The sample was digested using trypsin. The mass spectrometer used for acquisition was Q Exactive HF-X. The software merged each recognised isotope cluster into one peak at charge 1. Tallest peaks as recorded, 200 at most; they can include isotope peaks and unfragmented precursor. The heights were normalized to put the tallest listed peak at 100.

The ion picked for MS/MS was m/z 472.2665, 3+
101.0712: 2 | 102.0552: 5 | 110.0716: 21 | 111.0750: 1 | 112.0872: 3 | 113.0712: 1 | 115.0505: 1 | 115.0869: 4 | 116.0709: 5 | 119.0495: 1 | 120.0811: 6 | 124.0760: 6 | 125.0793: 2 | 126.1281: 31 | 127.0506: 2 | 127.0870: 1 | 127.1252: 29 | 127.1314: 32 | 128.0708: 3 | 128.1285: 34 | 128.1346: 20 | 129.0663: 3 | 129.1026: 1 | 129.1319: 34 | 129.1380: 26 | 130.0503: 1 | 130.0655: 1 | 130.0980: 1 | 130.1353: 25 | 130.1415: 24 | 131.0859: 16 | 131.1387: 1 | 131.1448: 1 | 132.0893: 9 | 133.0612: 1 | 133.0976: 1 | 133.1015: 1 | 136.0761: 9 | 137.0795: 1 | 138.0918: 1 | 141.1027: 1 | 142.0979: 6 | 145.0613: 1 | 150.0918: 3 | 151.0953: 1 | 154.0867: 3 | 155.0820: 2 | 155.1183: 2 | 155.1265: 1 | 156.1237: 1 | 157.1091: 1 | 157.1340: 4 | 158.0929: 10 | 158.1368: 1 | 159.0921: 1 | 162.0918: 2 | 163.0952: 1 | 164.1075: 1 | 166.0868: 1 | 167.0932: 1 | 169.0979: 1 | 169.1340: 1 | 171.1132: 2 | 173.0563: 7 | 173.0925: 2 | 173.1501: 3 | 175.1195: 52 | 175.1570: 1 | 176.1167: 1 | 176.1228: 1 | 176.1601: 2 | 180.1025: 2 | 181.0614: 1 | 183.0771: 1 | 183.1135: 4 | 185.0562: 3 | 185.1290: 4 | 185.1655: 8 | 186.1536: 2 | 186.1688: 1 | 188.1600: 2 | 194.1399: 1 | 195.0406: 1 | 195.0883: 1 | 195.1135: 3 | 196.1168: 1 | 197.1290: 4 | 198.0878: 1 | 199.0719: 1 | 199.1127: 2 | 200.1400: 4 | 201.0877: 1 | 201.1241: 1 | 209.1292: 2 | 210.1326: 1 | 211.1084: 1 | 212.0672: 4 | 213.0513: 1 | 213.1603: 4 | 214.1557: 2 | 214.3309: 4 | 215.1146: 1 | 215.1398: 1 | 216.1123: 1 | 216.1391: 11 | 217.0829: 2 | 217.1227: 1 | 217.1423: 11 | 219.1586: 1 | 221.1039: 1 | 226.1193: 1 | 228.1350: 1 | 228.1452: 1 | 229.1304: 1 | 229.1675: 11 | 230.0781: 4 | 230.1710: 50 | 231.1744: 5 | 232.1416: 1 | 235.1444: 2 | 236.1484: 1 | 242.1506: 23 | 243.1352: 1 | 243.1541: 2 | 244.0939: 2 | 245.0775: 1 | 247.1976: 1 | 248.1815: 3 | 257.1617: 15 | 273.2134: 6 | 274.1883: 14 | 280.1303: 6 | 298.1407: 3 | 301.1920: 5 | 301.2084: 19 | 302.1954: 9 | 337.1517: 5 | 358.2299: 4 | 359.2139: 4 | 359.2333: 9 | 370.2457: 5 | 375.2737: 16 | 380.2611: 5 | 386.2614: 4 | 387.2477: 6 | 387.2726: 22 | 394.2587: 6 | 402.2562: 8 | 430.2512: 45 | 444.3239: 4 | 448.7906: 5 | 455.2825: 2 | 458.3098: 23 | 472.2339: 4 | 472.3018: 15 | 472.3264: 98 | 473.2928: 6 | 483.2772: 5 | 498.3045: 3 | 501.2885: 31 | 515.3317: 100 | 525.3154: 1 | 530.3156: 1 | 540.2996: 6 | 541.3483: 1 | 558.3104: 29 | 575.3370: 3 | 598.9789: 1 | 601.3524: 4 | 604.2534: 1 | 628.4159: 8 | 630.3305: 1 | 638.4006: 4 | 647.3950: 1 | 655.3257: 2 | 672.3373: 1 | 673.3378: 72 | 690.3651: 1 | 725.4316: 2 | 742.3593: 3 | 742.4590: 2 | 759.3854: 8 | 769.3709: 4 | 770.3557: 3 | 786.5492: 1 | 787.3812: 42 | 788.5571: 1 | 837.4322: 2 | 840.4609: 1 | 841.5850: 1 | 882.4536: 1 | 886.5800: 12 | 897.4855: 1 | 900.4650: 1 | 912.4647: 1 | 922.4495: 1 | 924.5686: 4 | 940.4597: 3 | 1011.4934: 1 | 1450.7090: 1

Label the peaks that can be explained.
175.12: y1 +R
274.19: y2 +V
387.27: y3 +L
194.14: y3(2+)
458.31: y4 +A
515.33: y5 +G
628.42: y6 +L
742.46: y7 +N
301.21: b1 +(+229.16)-A
430.25: b2 +E
501.29: b3 +A
558.31: b4 +G
673.34: b5 +D
787.38: b6 +N
900.47: b7 +L
157.11: y1-H2O
158.09: y1-NH3
257.16: y2-NH3
370.25: y3-NH3
498.30: y5-NH3
725.43: y7-NH3
840.46: y8-NH3
897.49: y9-NH3
483.28: b3-H2O
540.30: b4-H2O
655.33: b5-H2O
769.37: b6-H2O
770.36: b6-NH3
882.45: b7-H2O
940.46: b8-NH3
1011.49: b9-NH3
273.21: a1
402.26: a2
530.32: a4
759.39: a6
101.07: AG-CO internal
129.07: AG internal
145.06: GD-CO internal
157.13: AL-CO internal
171.11: LG internal
173.06: GD internal
173.09: EA-CO internal
183.08: EA-H2O internal
185.13: AL internal
185.17: LV-CO internal
200.14: NL-CO internal
201.09: EA internal
213.16: LV internal
228.14: NL internal
230.08: DN internal
242.15: LGA internal
244.09: AGD internal
102.06: imm E
112.09: imm R-NH3
230.17: cleaved tag
126.13: reporter
127.13: reporter
127.13: reporter
128.13: reporter
128.13: reporter
129.13: reporter
129.14: reporter
130.14: reporter
130.14: reporter
131.14: reporter
131.14: reporter
158.14: AL-CO internal M+1
176.12: y1 M+1
186.17: LV-CO internal M+1
231.17: cleaved tag M+1
243.15: LGA internal M+1

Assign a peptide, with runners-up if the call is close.
(+229.16)-AEAGDNLGALVR (almost certain)

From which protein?
Elongation factor Tu, mitochondrial (TUFM, P49411), residues 319 to 330.

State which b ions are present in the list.
b1, b2, b3, b4, b5, b6 and b7.